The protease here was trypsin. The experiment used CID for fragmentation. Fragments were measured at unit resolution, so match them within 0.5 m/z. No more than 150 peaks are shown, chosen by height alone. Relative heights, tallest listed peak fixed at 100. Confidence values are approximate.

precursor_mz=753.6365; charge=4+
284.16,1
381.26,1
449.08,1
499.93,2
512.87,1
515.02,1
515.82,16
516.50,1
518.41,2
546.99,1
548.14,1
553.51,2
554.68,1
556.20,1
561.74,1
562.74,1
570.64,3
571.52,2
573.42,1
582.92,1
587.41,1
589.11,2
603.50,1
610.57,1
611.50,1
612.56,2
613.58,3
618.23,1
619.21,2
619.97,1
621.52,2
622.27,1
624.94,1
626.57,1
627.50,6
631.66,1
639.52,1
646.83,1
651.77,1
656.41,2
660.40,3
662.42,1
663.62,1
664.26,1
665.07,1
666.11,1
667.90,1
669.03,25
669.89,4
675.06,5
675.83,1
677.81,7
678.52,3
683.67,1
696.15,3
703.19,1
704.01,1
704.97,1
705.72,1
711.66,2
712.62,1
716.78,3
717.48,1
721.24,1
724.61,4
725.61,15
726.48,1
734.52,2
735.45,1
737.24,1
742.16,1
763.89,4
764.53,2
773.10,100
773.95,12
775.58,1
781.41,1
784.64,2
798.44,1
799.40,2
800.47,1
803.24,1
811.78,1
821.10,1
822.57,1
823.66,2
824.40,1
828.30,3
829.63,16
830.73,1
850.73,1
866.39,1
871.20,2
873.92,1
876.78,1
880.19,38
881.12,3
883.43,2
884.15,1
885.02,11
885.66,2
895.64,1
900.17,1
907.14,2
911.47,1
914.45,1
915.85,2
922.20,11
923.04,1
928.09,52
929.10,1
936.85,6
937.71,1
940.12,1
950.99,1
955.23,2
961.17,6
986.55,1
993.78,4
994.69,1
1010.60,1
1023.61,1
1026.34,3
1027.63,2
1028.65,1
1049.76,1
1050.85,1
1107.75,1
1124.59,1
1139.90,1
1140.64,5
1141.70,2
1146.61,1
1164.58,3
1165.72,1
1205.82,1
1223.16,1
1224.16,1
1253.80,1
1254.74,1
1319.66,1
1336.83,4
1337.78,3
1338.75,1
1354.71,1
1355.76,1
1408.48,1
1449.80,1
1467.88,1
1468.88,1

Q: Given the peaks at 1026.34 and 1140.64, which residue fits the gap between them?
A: A gap of 114.30 fits asparagine (N), residue mass 114.04.

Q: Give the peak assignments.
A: 515.82 y14(3+); 627.50 b11(2+); 669.03 b12-H2O(2+); 675.06 y12(2+); 677.81 b12(2+); 724.61 y13(2+); 725.61 b13-H2O(2+); 734.52 b13(2+); 763.89 y14-H2O(2+); 773.10 y14(2+); 799.40 y7; 800.47 y7 isotope; 828.30 y22(3+); 829.63 y15(2+); 880.19 y16(2+); 885.02 y24(3+); 922.20 y25-H2O(3+) or y25-NH3(3+); 928.09 y25(3+); 936.85 y17(2+); 961.17 y26(3+); 993.78 y18(2+); 1026.34 b9; 1140.64 b10; 1141.70 b10 isotope; 1164.58 y10; 1165.72 y10 isotope

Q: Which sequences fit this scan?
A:
1. MVEGLMHDLNITIPVAIHLDHGSSFEK[Label:13C(6)15N(2)] (99%)